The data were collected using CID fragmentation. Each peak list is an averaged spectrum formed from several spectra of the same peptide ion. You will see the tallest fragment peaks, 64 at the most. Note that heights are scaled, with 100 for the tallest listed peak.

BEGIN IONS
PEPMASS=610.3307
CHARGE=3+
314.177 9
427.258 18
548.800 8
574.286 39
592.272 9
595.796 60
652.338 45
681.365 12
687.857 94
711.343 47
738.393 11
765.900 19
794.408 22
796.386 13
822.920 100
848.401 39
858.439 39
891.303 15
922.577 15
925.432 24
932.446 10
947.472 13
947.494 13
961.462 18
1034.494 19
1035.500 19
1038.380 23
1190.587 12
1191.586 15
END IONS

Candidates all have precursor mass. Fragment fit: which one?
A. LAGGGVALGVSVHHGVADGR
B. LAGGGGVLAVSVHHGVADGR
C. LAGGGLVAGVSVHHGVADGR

LAGGGVALGVSVHHGVADGR, candidate A.

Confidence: 99%
Labelled peaks: y6 574.286, y12²⁺ 595.796, y13²⁺ 652.338, y14²⁺ 687.857, y7 711.343, y16²⁺ 765.900, y17²⁺ 794.408, y18²⁺ 822.920, y8 848.401, y19²⁺ 858.439, y9 947.472, y10 1034.494, y10 isotope 1035.500, y12 1190.587, y12 isotope 1191.586